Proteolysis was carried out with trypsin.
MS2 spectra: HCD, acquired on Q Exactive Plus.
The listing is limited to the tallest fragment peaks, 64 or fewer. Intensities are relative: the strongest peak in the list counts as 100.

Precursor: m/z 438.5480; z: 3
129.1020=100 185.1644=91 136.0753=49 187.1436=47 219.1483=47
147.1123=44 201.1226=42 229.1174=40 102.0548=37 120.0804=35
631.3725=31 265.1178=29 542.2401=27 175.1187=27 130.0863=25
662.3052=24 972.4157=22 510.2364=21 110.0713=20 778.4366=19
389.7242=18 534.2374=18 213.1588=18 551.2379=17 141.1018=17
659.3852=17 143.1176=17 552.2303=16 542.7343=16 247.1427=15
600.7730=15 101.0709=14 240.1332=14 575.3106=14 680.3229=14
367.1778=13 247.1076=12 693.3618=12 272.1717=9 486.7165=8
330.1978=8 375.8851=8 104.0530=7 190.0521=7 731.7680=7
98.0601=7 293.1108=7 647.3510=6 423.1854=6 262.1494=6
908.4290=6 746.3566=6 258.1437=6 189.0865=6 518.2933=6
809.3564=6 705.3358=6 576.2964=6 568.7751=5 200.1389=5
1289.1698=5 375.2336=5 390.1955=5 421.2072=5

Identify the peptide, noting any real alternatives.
{"IVEYEKEM(+15.99)EK": "99%"}

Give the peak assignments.
E immonium at 102.0548 | M immonium at 104.0530 | y1-H2O at 129.1020 | y1-NH3 at 130.0863 | Y immonium at 136.0753 | y1 at 147.1123 | a2 at 185.1644 | b2 at 213.1588 | y2-H2O at 258.1437 | internal-YEK at 421.2072 | y3 at 423.1854 | y7++ at 486.7165 | y8-H2O++ at 542.2401 | y8-NH3++ at 542.7343 | y8++ at 551.2379 | y4 at 552.2303 | y9-CH4SO++ at 568.7751 | y9++ at 600.7730 | y5-H2O at 662.3052 | y5 at 680.3229 | y6 at 809.3564 | y7-CH4SO at 908.4290 | y7 at 972.4157

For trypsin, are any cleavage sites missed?
Yes, 1: after K6.

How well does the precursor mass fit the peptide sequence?
Calc. m/z 438.5480, error +0.1 ppm.